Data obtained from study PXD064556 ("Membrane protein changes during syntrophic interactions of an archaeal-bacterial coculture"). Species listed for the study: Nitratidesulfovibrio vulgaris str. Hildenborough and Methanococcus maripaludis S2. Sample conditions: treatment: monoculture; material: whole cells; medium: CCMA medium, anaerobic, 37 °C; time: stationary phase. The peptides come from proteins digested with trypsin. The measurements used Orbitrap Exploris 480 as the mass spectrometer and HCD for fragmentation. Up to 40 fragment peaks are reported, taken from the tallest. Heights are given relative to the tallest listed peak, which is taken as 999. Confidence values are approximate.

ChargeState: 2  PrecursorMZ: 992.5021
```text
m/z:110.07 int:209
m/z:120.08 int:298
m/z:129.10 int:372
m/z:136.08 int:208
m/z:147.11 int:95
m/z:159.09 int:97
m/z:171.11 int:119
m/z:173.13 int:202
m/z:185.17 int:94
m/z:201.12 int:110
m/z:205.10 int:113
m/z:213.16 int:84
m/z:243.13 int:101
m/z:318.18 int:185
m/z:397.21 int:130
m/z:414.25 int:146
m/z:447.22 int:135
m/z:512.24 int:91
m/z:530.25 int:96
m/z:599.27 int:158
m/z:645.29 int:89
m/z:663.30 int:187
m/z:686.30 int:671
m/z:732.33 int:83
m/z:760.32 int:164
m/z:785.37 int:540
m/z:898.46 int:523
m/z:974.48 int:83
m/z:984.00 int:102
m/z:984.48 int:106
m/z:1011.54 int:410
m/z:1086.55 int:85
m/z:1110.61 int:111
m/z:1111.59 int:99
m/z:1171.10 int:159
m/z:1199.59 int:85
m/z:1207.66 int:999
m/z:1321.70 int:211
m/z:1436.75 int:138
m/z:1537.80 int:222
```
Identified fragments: 147.11 -> y1 +K | 397.21 -> y3 +SY | 512.24 -> y4 +D | 599.27 -> y5 +S | 686.30 -> y6 +S | 785.37 -> y7 +V | 898.46 -> y8 +L | 1011.54 -> y9 +L | 1110.61 -> y10 +V | 1207.66 -> y11 +P | 1321.70 -> y12 +N | 1436.75 -> y13 +D | 1537.80 -> y14 +T | 205.10 -> b2 +FG | 318.18 -> b3 +L | 447.22 -> b4 +E | 663.30 -> b6 +TD | 1086.55 -> b10 | 129.10 -> y1-H2O | 645.29 -> b6-H2O | 760.32 -> b7-NH3 | 984.00 -> precursor-NH3²⁺ | 171.11 -> int GL | 185.17 -> int VL-CO | 213.16 -> int VL | 243.13 -> int LE | 120.08 -> immonium F | 136.08 -> immonium Y
Call: FGLETDNPVLLVSSDSYK
Estimated probability: 99%
PTMs: none
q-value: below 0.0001
Protein's organism: Methanococcus maripaludis
Precursor neutral mass: 1982.990 Da